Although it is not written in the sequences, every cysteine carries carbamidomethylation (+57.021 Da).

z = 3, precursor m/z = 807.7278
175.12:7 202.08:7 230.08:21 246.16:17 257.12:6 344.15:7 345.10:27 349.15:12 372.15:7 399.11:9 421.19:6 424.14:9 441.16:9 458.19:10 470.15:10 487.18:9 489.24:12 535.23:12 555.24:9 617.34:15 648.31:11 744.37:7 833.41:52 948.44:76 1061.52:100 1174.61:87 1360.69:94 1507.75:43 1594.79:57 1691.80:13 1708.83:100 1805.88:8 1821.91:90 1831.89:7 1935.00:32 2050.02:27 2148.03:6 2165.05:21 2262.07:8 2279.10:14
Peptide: AANDDLLNSFWLLDSEKNEAR
Estimated confidence: 0.99
Also possible: nothing close
Theoretical neutral mass: 2420.1608 Da; Backbone bonds with an ion: 17 of 20; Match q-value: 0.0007; Protein match: Autonomous glycyl radical cofactor (grcA, A0A7H8UED2); Residues whose order the peaks leave open: S15-E16, N18-E19
Labelled peaks: 175.12 = y1, 202.08 = int. NS, 230.08 = int. ND, 246.16 = y2, 257.12 = b3, 344.15 = int. DDL, 345.10 = int. NDD, 349.15 = int. NSF, 372.15 = b4, 421.19 = int. SFW, 458.19 = int. NDDL, 470.15 = b5-NH3, 487.18 = b5, 489.24 = y4, 535.23 = int. NSFW, 617.34 = y5, 833.41 = y7, 948.44 = y8, 1061.52 = y9, 1174.61 = y10, 1360.69 = y11, 1507.75 = y12, 1594.79 = y13, 1691.80 = y14-NH3, 1708.83 = y14, 1821.91 = y15, 1935.00 = y16, 2050.02 = y17, 2148.03 = y18-NH3, 2165.05 = y18, 2262.07 = y19-NH3, 2279.10 = y19

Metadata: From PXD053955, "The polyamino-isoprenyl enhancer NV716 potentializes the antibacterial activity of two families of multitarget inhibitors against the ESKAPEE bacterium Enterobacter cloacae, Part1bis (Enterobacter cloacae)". The analysed material came from Enterobacter cloacae. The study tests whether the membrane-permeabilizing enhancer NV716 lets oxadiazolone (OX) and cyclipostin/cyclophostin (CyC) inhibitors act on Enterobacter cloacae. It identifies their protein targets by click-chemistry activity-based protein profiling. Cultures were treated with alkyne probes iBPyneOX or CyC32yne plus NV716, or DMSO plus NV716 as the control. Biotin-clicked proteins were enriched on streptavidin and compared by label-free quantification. Conditions of this sample: strain: ATCC 23355; material: cell lysate; extract: streptavidin enrichment of click-labelled proteins. The peptides result from digestion with trypsin. Which instrument? Q Exactive Plus. Processing: isotope clusters collapsed and converted to charge 1; other peaks left as measured.